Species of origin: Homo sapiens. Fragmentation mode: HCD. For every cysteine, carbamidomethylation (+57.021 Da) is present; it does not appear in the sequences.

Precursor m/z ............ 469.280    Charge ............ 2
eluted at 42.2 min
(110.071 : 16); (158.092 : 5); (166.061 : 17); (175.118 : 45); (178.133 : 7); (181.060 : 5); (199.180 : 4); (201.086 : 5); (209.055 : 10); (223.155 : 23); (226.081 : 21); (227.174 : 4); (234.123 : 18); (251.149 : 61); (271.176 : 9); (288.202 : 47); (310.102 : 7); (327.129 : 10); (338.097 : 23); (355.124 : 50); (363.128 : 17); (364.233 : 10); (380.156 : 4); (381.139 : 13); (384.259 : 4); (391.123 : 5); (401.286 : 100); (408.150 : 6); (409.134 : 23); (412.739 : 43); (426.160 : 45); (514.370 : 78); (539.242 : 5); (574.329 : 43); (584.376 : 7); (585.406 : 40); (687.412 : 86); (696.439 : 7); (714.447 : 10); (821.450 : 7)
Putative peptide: LHINTLAR
Posterior probability: 98%
Intensity explained: 35% | Protein: Polyunsaturated fatty acid lipoxygenase ALOX15B (ALOX15B, O15296) | Organism: Homo sapiens | Neutral mass: 936.545 Da
Identified fragments:
(110.071 : 16) "imm(H)"; (158.092 : 5) "y(1)-NH3"; (166.061 : 17) "?"; (175.118 : 45) "y(1)"; (178.133 : 7) "?"; (181.060 : 5) "?"; (199.180 : 4) "?"; (201.086 : 5) "?"; (209.055 : 10) "?"; (223.155 : 23) "a(2)"; (226.081 : 21) "?"; (227.174 : 4) "?"; (234.123 : 18) "?"; (251.149 : 61) "b(2)"; (271.176 : 9) "?"; (288.202 : 47) "?"; (310.102 : 7) "?"; (327.129 : 10) "?"; (338.097 : 23) "?"; (355.124 : 50) "?"; (363.128 : 17) "?"; (364.233 : 10) "b(3)"; (380.156 : 4) "?"; (381.139 : 13) "?"; (384.259 : 4) "?"; (391.123 : 5) "?"; (401.286 : 100) "?"; (408.150 : 6) "?"; (409.134 : 23) "?"; (412.739 : 43) "y(7) 2+"; (426.160 : 45) "?"; (514.370 : 78) "?"; (539.242 : 5) "?"; (574.329 : 43) "y(5)"; (584.376 : 7) "?"; (585.406 : 40) "?"; (687.412 : 86) "y(6)"; (696.439 : 7) "?"; (714.447 : 10) "?"; (821.450 : 7) "?"